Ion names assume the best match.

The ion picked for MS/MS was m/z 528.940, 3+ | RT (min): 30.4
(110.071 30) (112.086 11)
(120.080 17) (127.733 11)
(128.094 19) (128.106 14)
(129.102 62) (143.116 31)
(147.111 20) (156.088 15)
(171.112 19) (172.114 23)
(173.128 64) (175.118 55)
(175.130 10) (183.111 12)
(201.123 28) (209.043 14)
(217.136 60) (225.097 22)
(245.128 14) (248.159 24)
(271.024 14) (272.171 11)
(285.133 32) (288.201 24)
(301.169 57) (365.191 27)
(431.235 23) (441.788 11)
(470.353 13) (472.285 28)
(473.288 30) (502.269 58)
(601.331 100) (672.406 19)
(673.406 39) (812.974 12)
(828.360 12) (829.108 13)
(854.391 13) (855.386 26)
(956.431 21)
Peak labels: 175.118 y1; 431.235 y4; 502.269 y5; 601.331 y6; 301.169 y6^2+; 285.133 b2; 110.071 immonium H; 112.086 immonium R-NH3; 120.080 immonium F
Best candidate: FHEKEAEIVAQAGR
Match confidence: fairly high
Intensity explained: 33%
Bonds covered: 5 of 13
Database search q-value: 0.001
Observed mass: 1583.798 Da
Residues whose order the peaks leave open: F1-H2, E3-I8, Q11-G13

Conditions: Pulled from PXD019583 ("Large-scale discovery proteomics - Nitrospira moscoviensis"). The sample is from Nitrospira moscoviensis. Sample conditions: run type: fraction series; strain: M-1; genome: NZ_CP011801.1; material: cells; medium: NOB mineral salts medium with nitrite; setting: membrane bioreactor, steady state; extract: soluble protein fraction, high pH reversed-phase fractionated; fraction: high pH fraction 8. Digestion was done with trypsin. MS/MS acquired on Q Exactive.